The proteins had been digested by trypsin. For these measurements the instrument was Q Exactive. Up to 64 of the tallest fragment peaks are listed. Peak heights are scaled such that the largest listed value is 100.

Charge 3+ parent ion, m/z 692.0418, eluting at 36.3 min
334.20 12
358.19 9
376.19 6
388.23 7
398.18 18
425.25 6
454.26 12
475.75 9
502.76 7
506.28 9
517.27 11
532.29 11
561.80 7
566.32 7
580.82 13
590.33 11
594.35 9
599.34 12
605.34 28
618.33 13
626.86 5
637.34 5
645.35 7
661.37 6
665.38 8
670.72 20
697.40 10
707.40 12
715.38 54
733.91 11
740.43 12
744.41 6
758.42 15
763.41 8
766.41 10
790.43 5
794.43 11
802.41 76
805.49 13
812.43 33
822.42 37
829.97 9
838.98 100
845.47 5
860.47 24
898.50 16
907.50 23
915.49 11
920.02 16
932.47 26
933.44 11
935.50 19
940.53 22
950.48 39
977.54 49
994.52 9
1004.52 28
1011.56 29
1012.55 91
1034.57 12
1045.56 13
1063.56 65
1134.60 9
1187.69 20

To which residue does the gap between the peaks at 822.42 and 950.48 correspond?
The spacing comes out at 128.06. That corresponds to glutamine (Q), residue mass 128.06.

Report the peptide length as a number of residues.
It contains 18 residues.

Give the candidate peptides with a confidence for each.
M(ox)IHPIVDQLAKDFAGKFK (0.90)

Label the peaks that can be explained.
697.40 y6
812.43 y7
940.53 y8
1011.56 y9
506.28 y9^2
626.86 y11^2
733.91 y13^2
838.98 y15^2
907.50 y16^2
605.34 y16^3
398.18 b3
707.40 b6
822.42 b7
950.48 b8
475.75 b8^2
1063.56 b9
532.29 b9^2
1134.60 b10
794.43 y7-H2O
994.52 y9-NH3
618.33 y11-NH3^2
829.97 y15-H2O^2
898.50 y16-H2O^2
758.42 b7-CH4SO
932.47 b8-H2O
933.44 b8-NH3
1045.56 b9-H2O
670.72 precursor-CH4SO^3